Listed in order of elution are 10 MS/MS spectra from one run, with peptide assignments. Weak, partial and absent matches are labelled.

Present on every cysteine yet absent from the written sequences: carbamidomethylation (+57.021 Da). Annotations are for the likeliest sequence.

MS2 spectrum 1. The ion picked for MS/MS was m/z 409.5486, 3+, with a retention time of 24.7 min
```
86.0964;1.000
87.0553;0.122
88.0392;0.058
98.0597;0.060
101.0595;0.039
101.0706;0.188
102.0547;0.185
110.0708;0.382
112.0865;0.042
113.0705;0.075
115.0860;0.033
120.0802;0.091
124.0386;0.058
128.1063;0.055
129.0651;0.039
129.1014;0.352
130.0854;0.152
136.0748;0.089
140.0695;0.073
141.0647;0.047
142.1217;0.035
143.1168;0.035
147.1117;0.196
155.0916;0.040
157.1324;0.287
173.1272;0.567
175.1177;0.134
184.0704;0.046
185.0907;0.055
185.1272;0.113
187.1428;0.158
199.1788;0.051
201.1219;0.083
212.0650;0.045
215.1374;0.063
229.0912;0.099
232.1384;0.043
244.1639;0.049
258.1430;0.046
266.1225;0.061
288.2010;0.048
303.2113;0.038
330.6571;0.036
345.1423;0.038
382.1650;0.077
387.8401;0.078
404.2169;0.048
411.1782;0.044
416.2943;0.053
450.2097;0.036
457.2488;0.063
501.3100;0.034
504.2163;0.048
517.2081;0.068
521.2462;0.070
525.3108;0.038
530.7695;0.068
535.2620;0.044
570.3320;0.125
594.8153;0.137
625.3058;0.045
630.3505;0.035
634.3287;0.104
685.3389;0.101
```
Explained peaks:
* 86.0964 = Imm-L/I
* 87.0553 = Imm-N
* 101.0706 = Imm-Q
* 110.0708 = Imm-H
* 129.1014 = y1-H2O
* 130.0854 = y1-NH3
* 147.1117 = y1
* 173.1272 = a2
* 201.1219 = b2
* 258.1430 = y2-NH3
* 411.1782 = internal ICH
* 525.3108 = y4
* 685.3389 = y5
Possible sequences:
1. TVNNICHIQK	90%
Mass error: +0.2 ppm | Stretches of unproven order: T1-V2, N3-I5, H7-Q9

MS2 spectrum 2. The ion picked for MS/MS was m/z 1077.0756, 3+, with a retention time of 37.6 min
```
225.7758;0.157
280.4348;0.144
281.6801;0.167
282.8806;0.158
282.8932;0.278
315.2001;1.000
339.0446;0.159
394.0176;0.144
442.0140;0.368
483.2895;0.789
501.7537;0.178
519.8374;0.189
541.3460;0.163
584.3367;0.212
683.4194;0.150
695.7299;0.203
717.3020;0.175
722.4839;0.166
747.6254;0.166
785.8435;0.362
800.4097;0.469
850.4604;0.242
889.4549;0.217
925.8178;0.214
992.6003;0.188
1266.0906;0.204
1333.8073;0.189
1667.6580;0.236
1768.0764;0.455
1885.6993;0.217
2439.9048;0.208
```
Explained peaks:
* 315.2001 = y3
* 483.2895 = y5
* 584.3367 = y6
* 800.4097 = y8
Possible sequences:
1. AAKEESEDEDDDDEDDSEEEM[Oxidation]DTTPAPAK	60%

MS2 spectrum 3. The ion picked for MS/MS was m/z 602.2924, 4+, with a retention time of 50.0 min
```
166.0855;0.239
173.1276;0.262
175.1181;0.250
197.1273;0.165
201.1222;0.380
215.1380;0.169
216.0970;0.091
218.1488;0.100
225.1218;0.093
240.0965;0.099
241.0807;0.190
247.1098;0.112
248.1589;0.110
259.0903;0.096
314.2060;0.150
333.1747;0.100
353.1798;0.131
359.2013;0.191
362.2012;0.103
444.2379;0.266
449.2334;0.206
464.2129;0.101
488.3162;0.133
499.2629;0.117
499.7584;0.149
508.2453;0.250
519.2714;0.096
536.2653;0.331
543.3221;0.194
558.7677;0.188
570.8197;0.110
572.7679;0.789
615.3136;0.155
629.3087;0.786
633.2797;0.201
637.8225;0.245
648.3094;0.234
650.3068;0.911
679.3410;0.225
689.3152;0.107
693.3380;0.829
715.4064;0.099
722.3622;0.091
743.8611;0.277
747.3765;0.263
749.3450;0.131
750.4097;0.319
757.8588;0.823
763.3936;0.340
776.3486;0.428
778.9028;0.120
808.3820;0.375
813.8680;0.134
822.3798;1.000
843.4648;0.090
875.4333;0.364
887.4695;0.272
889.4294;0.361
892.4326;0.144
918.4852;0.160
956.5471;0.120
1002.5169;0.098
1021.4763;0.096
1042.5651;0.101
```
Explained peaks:
* 216.0970 = internal NT
* 225.1218 = y4^2
* 241.0807 = internal EE-H2O
* 248.1589 = y2
* 259.0903 = internal EE
* 362.2012 = y3
* 449.2334 = y4
* 508.2453 = b8^2
* 536.2653 = y5
* 572.7679 = b9^2
* 615.3136 = b5
* 629.3087 = b10^2
* 633.2797 = y6-NH3
* 650.3068 = y6
* 693.3380 = b11^2
* 749.3450 = b12-NH3^2
* 757.8588 = b12^2
* 763.3936 = y7
* 813.8680 = b13-NH3^2
* 822.3798 = b13^2
* 892.4326 = y8
* 1021.4763 = y9
Possible sequences:
1. RQTQTERDELQEEINSSNTK	99%
Mass error: -0.6 ppm | Stretches of unproven order: R1-T5, E6-D8, T19-K20

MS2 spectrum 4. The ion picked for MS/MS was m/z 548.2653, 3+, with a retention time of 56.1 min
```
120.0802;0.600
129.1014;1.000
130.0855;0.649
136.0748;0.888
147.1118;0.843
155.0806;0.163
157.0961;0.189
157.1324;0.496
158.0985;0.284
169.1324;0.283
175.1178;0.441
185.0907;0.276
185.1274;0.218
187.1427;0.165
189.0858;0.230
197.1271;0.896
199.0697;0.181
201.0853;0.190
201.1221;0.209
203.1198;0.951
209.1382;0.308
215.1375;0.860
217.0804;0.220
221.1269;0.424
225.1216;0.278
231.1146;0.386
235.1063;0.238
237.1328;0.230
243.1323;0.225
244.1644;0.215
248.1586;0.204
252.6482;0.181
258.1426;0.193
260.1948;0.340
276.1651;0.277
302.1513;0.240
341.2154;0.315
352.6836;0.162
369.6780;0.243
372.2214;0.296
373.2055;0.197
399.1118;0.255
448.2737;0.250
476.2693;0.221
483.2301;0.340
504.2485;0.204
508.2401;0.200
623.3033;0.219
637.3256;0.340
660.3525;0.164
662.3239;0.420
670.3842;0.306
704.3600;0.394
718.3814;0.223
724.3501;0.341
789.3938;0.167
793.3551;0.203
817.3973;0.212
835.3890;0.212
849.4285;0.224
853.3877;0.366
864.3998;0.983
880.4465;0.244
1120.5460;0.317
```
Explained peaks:
* 129.1014 = y1-H2O
* 130.0855 = y1-NH3
* 136.0748 = Imm-Y
* 147.1118 = y1
* 201.1221 = y2-NH3
* 209.1382 = a2
* 237.1328 = b2
* 258.1426 = y3-NH3
* 372.2214 = y4
* 662.3239 = b5
Possible sequences:
1. HVYVYHDLDEPGAK	90%
Mass error: -2.8 ppm | Stretches of unproven order: H1-V2, Y3-Y5, H6-E10, P11-A13

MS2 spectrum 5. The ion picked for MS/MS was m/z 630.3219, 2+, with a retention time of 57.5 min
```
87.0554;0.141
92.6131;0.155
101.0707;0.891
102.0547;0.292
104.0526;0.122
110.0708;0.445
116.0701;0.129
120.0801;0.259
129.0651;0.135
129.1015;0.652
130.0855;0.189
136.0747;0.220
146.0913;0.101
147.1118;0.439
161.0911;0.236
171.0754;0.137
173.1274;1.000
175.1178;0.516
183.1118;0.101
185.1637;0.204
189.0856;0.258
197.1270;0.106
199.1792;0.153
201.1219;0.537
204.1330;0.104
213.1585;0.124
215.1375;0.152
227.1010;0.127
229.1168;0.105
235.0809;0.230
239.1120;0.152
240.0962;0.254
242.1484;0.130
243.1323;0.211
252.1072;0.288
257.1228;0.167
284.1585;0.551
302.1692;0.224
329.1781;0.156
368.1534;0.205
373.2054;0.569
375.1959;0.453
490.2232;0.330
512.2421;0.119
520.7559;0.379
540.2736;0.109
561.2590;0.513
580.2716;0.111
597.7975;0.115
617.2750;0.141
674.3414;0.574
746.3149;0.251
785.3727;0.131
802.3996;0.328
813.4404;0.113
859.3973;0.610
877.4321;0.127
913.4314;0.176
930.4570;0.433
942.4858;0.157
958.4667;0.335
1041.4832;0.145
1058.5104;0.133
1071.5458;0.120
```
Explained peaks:
* 102.0547 = Imm-E
* 129.1015 = y1-H2O
* 130.0855 = y1-NH3
* 147.1118 = y1
* 161.0911 = a2
* 171.0754 = b2-H2O
* 189.0856 = b2
* 284.1585 = b3-H2O
* 302.1692 = b3
* 373.2054 = y3
* 617.2750 = y5
* 746.3149 = y6
* 859.3973 = y7
* 958.4667 = y8
* 1071.5458 = y9
Possible sequences:
1. TSLVLEEDPEK	99%
Mass error: -0.0 ppm | Stretches of unproven order: T1-S2, E7-D8, P9-E10

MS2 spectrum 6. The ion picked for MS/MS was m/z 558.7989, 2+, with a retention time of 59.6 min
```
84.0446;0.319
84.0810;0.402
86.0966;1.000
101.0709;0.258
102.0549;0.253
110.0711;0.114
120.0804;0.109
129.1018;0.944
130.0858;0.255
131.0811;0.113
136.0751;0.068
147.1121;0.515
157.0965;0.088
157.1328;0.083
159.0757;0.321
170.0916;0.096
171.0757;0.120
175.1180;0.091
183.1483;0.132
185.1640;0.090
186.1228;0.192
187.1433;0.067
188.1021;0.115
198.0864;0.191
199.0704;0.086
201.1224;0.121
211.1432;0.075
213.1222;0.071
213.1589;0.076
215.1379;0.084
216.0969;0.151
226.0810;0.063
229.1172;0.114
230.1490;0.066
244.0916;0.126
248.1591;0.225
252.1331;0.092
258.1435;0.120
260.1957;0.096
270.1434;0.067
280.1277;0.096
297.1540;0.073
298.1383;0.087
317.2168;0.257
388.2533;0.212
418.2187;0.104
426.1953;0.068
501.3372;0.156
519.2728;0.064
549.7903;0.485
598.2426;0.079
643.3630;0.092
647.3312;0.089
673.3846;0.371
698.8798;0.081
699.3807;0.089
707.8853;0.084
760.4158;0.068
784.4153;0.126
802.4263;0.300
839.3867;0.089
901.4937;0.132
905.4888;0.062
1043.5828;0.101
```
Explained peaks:
* 84.0446 = Imm-E-H2O
* 84.0810 = Imm-K-NH3
* 86.0966 = Imm-L/I
* 101.0709 = Imm-Q
* 102.0549 = a1
* 129.1018 = y1-H2O
* 130.0858 = y1-NH3
* 147.1121 = y1
* 216.0969 = a2
* 226.0810 = b2-H2O
* 230.1490 = y2-H2O
* 244.0916 = b2
* 248.1591 = y2
* 519.2728 = y5
* 549.7903 = precursor-H2O^2
* 647.3312 = y6
* 760.4158 = y7
Possible sequences:
1. ENLLQEAATK	99%
Mass error: +0.9 ppm | Stretches of unproven order: E1-N2, E6-A8

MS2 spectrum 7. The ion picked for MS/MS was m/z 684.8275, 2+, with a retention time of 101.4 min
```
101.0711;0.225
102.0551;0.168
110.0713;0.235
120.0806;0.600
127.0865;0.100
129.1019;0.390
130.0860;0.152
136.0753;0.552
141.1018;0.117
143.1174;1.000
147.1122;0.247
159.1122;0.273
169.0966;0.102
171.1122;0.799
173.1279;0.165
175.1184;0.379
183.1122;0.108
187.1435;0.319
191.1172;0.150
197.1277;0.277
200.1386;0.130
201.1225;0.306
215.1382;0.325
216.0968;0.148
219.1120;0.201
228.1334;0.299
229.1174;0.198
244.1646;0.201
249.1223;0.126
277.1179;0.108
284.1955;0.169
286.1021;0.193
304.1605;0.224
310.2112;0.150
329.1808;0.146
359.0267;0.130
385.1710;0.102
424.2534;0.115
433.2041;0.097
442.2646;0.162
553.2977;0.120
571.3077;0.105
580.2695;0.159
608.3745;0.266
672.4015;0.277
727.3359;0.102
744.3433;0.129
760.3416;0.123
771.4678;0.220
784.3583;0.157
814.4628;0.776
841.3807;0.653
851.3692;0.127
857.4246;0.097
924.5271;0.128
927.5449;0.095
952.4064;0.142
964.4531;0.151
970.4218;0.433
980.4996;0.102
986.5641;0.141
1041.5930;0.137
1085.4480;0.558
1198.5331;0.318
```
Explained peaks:
* 102.0551 = Imm-E
* 120.0806 = Imm-F
* 143.1174 = a2
* 171.1122 = b2
* 175.1184 = y1
* 284.1955 = b3
* 304.1605 = y2
* 433.2041 = y3
* 580.2695 = y4
* 727.3359 = y5
* 784.3583 = y6
* 841.3807 = y7
* 952.4064 = y8-H2O
* 970.4218 = y8
* 1085.4480 = y9
* 1198.5331 = y10
Possible sequences:
1. AVLDEGGFFEER	99%
Mass error: +3.4 ppm | Stretches of unproven order: A1-V2

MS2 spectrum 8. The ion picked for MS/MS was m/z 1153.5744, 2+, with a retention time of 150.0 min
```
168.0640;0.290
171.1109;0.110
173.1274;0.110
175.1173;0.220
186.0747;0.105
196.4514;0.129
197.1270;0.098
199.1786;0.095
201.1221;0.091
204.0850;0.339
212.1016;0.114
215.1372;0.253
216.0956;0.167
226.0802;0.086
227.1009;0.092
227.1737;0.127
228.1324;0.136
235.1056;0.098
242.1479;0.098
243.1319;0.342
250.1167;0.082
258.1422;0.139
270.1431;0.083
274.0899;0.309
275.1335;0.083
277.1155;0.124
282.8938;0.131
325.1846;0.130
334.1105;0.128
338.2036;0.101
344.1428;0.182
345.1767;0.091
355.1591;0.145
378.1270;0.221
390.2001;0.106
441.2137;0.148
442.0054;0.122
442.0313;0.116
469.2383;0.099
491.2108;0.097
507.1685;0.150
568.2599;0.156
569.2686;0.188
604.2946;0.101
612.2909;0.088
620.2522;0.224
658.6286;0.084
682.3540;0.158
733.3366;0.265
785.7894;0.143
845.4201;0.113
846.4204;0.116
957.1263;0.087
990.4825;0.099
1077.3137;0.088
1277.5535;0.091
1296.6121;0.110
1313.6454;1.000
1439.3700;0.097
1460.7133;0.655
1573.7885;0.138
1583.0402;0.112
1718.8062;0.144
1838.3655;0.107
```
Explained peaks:
* 215.1372 = a2
* 243.1319 = b2
* 338.2036 = b3-H2O
* 344.1428 = internal IDD
* 378.1270 = internal DDF
* 441.2137 = y3
* 469.2383 = internal PASNV
* 491.2108 = internal IDDF
* 568.2599 = b5-H2O
* 569.2686 = y4
* 682.3540 = y5
* 733.3366 = b6
* 845.4201 = y6
* 846.4204 = b7
* 1296.6121 = y11-NH3
* 1313.6454 = y11
* 1460.7133 = y12
* 1573.7885 = y13
Possible sequences:
1. ELIDDFIFPASNVYLQYMK	90%
Mass error: +0.1 ppm | Stretches of unproven order: E1-L2, I3-F6, P9-V13, Y17-K19

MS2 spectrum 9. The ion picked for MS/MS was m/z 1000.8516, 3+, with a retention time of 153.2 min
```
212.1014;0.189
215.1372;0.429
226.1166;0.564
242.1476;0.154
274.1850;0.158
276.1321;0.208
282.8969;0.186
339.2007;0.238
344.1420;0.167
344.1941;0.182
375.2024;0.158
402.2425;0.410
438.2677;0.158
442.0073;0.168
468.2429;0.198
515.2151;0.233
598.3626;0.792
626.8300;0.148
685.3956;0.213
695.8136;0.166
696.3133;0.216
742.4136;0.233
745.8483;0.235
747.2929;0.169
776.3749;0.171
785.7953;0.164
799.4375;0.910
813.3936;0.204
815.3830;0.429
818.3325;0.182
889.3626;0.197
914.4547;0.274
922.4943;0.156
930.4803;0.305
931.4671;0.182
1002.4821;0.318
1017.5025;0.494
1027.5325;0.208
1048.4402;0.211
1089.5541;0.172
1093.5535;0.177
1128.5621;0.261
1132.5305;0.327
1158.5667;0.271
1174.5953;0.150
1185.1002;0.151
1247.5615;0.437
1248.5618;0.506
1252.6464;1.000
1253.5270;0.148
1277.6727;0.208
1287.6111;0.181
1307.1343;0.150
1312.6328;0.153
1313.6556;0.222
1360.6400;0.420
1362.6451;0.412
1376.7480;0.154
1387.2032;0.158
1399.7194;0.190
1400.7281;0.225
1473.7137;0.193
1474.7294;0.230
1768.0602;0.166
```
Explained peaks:
* 215.1372 = b2
* 626.8300 = y12^2
* 813.3936 = b8
* 815.3830 = y7
* 914.4547 = b9
* 1027.5325 = b10
* 1174.5953 = b11
* 1252.6464 = y12
* 1399.7194 = y13
* 1400.7281 = y13 isotope
Possible sequences:
1. TILDDPSATLFQADLFPGALVYFGSDVK	90%
Mass error: +5.4 ppm | Stretches of unproven order: T1-I2, L3-A8, Q12-L15, P17-V21, Y22-K28

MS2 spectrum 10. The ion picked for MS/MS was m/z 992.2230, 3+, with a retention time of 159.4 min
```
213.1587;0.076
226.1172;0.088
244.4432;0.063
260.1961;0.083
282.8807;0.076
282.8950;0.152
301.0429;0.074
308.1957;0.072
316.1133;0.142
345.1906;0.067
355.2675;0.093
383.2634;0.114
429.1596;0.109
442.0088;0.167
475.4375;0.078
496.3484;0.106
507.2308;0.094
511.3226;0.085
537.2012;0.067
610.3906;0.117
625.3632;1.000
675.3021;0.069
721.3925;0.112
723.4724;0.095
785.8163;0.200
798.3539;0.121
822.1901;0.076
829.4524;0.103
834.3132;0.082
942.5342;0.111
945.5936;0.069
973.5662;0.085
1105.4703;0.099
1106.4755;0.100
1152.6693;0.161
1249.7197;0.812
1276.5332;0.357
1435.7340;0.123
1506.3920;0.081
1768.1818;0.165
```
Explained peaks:
* 213.1587 = b2
* 308.1957 = internal LPP
* 355.2675 = a4
* 383.2634 = b4
* 496.3484 = b5
* 625.3632 = y12^2
* 723.4724 = b8
* 829.4524 = y8
* 942.5342 = y9
* 1152.6693 = y11
* 1249.7197 = y12
Possible sequences:
1. IVAVIGAVVDVQFDEGLPPILNALEVAGR	90%
Mass error: -2.3 ppm | Stretches of unproven order: I1-V2, A3-V4, G6-V8, V9-L17, P19-I20, N22-R29

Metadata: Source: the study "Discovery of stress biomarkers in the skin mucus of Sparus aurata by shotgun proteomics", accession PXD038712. Sample: Sparus aurata. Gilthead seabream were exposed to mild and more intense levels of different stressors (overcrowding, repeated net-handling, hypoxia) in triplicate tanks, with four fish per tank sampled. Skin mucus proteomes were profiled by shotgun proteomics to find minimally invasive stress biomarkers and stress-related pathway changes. Sample conditions: material: skin mucus; treatment: hypoxia. Cleavage enzyme: trypsin. Instrument of acquisition: Q Exactive.